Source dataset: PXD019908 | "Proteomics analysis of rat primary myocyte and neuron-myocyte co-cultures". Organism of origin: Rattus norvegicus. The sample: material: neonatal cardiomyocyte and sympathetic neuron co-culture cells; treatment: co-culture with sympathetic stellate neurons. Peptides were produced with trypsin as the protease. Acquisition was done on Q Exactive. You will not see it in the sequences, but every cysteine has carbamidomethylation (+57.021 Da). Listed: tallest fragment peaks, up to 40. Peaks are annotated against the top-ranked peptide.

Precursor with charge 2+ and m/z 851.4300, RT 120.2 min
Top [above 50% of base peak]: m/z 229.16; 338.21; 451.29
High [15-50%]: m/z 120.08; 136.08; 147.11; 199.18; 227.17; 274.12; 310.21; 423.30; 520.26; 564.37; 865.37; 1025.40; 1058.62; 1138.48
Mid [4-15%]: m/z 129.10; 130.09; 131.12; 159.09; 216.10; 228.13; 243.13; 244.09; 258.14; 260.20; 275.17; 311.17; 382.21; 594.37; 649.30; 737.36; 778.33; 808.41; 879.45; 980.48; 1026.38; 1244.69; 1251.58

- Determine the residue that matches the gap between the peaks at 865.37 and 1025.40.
  The spacing of 160.03 matches cysteine (C) with carbamidomethylation, whose residue mass is 160.03.

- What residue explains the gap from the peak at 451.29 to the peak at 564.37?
  The interval measures 113.08 and matches leucine or isoleucine (L/I), residue mass 113.08.

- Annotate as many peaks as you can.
  y1 = 147.11, y2 = 275.17, y4 = 520.26, y5 = 649.30, y6 = 778.33, y7 = 865.37, y8 = 1025.40, y9 = 1138.48, y10 = 1251.58, b3 = 338.21, b4 = 451.29, b5 = 564.37, y1-18 = 129.10, y1-17 = 130.09, y2-17 = 258.14, a3 = 310.21, a4 = 423.30, internal LI-28 = 199.18, internal EN-28 = 216.10, internal LI = 227.17, internal EN = 244.09, internal LC = 274.12

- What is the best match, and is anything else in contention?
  {"[Gln->pyro-Glu]-QLILLLCSEENMQK": "99%"}

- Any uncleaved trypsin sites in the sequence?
  None were missed.

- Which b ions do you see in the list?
  b3, b4 and b5.

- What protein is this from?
  Leucine-rich PPR motif-containing protein, mitochondrial (Lrpprc, Q5SGE0), residues 683 to 696.